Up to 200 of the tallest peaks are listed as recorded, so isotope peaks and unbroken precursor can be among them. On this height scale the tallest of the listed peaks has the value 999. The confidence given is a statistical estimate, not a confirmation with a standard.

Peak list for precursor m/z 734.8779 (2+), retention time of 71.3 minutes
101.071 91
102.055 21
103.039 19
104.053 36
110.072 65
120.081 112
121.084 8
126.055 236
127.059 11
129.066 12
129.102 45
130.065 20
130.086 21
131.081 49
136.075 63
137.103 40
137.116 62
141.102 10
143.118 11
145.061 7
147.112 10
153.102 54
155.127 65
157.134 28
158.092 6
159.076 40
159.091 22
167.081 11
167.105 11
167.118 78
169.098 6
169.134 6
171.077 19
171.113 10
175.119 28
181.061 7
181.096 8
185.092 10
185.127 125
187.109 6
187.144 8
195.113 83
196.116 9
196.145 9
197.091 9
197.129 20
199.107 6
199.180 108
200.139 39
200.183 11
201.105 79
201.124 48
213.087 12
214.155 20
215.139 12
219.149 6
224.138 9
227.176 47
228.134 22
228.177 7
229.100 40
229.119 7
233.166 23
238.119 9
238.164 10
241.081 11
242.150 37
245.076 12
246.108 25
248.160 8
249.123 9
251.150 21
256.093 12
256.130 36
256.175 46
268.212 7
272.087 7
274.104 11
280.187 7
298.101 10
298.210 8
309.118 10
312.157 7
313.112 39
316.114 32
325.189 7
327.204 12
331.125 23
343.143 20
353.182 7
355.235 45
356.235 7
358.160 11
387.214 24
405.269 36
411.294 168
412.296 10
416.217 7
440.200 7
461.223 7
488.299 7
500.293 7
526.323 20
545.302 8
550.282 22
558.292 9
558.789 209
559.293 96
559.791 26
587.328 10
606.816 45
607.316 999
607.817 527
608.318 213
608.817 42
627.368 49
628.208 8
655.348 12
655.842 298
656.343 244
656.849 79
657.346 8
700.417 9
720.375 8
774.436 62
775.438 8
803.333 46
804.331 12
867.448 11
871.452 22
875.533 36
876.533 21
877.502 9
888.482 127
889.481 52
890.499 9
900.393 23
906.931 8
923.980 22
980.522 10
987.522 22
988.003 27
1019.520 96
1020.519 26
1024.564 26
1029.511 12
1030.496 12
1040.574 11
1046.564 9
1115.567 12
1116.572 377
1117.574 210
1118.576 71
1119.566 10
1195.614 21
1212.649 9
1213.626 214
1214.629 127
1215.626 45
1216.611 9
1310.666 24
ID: SAPPPMNFTDLLR[+10.0083]
Confidence: 0.99
Chemical formula: C59[13C]6H103N13[15N]4O19S; Explained intensity: 72%; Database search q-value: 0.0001; Source protein: Protein SPT2 homolog (SPTY2D1, Q68D10); Position in protein: 162-174; Protein's organism: Homo sapiens; Residues whose order the peaks leave open: S1-A2
Fragment ions: 104.053 [M immonium] | 120.081 [F immonium] | 121.084 [F immonium iso1] | 131.081 [a2] | 141.102 [internal AP-28] | 159.076 [b2] | 167.118 [y1-18] | 169.098 [internal AP] | 185.127 [y1] | 195.113 [internal PP] | 196.116 [internal PP iso1] | 199.180 [internal LL-28] | 200.183 [internal LL-28 iso1] | 201.105 [internal PM-28] | 201.124 [internal DL-28] | 227.176 [internal LL] | 228.134 [a3] | 228.177 [internal LL iso1] | 229.100 [internal PM] | 229.119 [internal DL] | 238.119 [b3-18] | 249.123 [internal FT] | 256.130 [b3] | 298.210 [y2] | 325.189 [a4] | 343.143 [internal PMN] | 353.182 [b4] | 411.294 [y3] | 412.296 [y3 iso1] | 526.323 [y4] | 550.282 [y9-17^2+] | 558.789 [y9^2+] | 559.293 [y9^2+ iso1] | 559.791 [y9^2+ iso2] | 607.316 [y10^2+] | 607.817 [y10^2+ iso1] | 608.318 [y10^2+ iso2] | 608.817 [y10^2+ iso3] | 627.368 [y5] | 655.842 [y11^2+] | 656.343 [y11^2+ iso1] | 656.849 [y11^2+ iso2] | 657.346 [y11^2+ iso3] | 774.436 [y6] | 775.438 [y6 iso1] | 871.452 [y7-17] | 888.482 [y7] | 889.481 [y7 iso1] | 1019.520 [y8] | 1020.519 [y8 iso1] | 1116.572 [y9] | 1117.574 [y9 iso1] | 1118.576 [y9 iso2] | 1195.614 [y10-18] | 1213.626 [y10] | 1214.629 [y10 iso1] | 1215.626 [y10 iso2] | 1310.666 [y11]

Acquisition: Source organism: Homo sapiens. Conditions of this sample: strain: HEK293T; material: nuclear extract pull-down; extract: mononucleosome pull-down, in-gel digest; bait: H2AK119ub1 mononucleosome and unmodified H2A mononucleosome mixed. The digesting enzyme was trypsin. Precursors were fragmented using HCD; instrument: Q Exactive.